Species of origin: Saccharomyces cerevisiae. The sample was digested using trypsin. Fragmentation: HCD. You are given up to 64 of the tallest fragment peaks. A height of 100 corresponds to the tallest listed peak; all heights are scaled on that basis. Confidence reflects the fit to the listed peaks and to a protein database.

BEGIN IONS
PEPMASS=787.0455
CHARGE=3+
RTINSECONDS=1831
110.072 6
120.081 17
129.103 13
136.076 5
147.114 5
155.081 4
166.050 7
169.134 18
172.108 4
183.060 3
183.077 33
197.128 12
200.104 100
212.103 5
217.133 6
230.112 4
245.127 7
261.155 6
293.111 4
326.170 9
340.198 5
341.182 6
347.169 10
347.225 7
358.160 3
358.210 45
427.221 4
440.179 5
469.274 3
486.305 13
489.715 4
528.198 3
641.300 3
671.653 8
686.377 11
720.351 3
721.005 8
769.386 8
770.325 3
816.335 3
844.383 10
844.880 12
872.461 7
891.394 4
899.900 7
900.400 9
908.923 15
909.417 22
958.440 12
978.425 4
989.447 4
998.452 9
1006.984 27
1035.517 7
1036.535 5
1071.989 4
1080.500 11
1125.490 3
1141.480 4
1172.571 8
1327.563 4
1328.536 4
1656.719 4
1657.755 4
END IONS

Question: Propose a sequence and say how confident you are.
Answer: AQFPVETNNGEHYWAEKPNK (99%)

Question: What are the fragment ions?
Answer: immonium H = 110.07 | immonium F = 120.08 | y1-H2O+ = 129.10 | immonium Y = 136.08 | y1+ = 147.11 | PV-CO internal = 169.13 | a2+ = 172.11 | b2-NH3+ = 183.08 | PV internal = 197.13 | b2+ = 200.10 | PN internal = 212.10 | FP-CO internal = 217.13 | FP internal = 245.13 | y2+ = 261.16 | PVE internal = 326.17 | y3-H2O+ = 340.20 | y3-NH3+ = 341.18 | b3+ = 347.17 | y3+ = 358.21 | PVET internal = 427.22 | y4-NH3+ = 469.27 | y4+ = 486.31 | y17+++ = 671.65 | y6+ = 686.38 | y14++ = 844.38 | y14++ 13C = 844.88 | y7+ = 872.46 | y15-H2O++ = 899.90 | y15-NH3++ = 900.40 | y15++ = 908.92 | y15++ 13C = 909.42 | y16++ = 958.44 | y17-NH3++ = 998.45 | y17++ = 1006.98 | y8+ = 1035.52 | y18-NH3++ = 1071.99 | y18++ = 1080.50 | y9+ = 1172.57 | b14-NH3+ = 1656.72